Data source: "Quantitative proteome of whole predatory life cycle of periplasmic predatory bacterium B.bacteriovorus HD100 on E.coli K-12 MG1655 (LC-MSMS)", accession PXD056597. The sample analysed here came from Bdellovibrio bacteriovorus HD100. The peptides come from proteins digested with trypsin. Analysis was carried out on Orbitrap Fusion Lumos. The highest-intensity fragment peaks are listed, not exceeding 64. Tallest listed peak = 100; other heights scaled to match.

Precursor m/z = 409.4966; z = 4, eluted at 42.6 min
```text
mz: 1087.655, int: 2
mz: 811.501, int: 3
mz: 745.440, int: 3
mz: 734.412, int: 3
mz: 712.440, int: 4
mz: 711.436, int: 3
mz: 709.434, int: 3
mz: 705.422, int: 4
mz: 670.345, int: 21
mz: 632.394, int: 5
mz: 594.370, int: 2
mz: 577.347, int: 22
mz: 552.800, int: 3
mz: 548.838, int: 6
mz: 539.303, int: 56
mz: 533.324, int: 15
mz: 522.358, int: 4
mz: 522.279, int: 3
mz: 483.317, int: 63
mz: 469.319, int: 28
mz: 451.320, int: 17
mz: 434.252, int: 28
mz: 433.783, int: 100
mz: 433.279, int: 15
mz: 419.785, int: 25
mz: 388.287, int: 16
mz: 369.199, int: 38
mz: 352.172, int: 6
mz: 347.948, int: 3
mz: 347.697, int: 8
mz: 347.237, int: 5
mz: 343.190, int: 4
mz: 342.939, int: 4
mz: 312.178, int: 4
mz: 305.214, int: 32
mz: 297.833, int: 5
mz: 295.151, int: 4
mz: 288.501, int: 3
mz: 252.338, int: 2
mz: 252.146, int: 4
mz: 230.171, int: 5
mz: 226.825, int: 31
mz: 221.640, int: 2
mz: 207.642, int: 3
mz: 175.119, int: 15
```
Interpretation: (tmtpro)-EK(tmtpro)VMGIGHR
Match probability: 99%
Mods: a TMTpro tag on the N-terminus and a TMTpro tag on K2; Precursor error: -0.6 ppm; Protein match: Citrate synthase (citZ, Q6MQB4); Residues whose order the peaks leave open: none
Assignments: 175.119 (y1), 295.151 (y2-NH3), 305.214 (cleaved tag), 312.178 (y2), 352.172 (y3-NH3), 369.199 (y3), 433.783 (b2^2+), 434.252 (b1), 483.317 (b3^2+), 522.279 (y5-NH3), 539.303 (y5), 548.838 (b4^2+), 577.347 (b5^2+), 670.345 (y6)